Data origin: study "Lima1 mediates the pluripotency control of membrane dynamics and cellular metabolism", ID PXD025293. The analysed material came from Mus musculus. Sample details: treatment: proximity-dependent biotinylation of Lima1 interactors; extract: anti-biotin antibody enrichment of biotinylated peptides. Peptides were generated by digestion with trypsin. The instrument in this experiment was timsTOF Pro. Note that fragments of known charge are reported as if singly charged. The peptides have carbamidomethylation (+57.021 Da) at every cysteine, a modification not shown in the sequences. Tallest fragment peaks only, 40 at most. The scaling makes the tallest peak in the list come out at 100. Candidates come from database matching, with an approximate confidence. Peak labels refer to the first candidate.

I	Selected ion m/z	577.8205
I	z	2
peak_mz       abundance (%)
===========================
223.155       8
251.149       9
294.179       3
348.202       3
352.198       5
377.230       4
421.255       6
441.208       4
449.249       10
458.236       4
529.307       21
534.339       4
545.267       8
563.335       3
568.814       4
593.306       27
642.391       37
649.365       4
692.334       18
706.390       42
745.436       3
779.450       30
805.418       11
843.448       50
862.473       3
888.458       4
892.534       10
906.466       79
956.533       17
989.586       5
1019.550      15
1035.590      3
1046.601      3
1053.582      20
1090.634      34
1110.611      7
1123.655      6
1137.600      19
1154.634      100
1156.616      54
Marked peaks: 593.306 y5; 706.390 y6; 843.448 y7; 956.533 y8; 1053.582 y9; 449.249 b4; 649.365 b6; 529.307 y5-CH4SO; 642.391 y6-CH4SO; 779.450 y7-CH4SO; 892.534 y8-CH4SO; 989.586 y9-CH4SO; 294.179 b3-H2O; 421.255 a4; 568.814 prec-H2O 2+; 1154.634 prec; 348.202 int(PLH)
Candidates: {"TPLHLSIM[Oxidation]AR": "99%"}
Elemental formula: C50H87N15O14S
From protein: Rabankyrin-5 (Ankfy1, Q810B6)
Position in protein: 369-378
Measured neutral mass: 1153.626 Da